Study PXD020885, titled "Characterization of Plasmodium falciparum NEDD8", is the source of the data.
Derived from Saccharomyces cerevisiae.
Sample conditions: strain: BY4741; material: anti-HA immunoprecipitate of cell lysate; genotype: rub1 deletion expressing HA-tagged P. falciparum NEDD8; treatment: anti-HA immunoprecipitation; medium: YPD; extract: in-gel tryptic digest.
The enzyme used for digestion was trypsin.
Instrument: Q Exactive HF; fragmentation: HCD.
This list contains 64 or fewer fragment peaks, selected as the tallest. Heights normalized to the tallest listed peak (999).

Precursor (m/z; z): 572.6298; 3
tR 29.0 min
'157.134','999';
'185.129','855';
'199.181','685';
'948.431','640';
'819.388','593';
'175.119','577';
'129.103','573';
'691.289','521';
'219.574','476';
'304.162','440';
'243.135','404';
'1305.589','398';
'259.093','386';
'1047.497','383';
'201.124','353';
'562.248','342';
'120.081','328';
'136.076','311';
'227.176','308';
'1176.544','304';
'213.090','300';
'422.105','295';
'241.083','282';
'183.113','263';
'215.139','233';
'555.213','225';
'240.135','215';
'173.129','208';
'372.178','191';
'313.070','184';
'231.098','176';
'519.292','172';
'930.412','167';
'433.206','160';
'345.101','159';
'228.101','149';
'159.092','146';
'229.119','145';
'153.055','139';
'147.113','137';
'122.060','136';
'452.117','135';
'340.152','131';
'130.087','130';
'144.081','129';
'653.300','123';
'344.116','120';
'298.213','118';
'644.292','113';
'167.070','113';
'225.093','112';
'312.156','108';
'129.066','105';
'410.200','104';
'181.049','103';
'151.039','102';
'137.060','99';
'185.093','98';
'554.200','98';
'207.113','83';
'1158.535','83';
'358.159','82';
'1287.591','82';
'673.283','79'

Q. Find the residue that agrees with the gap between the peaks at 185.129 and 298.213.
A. The spacing comes out at 113.084. That corresponds to leucine or isoleucine (L/I), residue mass 113.084.

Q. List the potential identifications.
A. LALIEEVEKEEEER (99%)

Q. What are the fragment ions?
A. 157.13: a2; 175.12: y1; 185.13: b2; 199.18: int LI-CO; 201.12: int EV-CO; 215.14: int IE-CO; 227.18: int LI; 229.12: int EV; 231.10: int EE-CO; 241.08: int EE-H2O; 243.14: int IE; 259.09: int EE; 298.21: b3; 304.16: y2; 340.15: int EEV-H2O; 358.16: int EEV; 372.18: int IEE; 410.20: y6(2+); 433.21: y3; 562.25: y4; 644.29: y10-H2O(2+); 653.30: y10(2+); 673.28: y5-H2O; 691.29: y5; 819.39: y6; 930.41: y7-H2O; 948.43: y7; 1047.50: y8; 1158.54: y9-H2O; 1176.54: y9; 1305.59: y10

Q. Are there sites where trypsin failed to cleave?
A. 1 missed, following K9.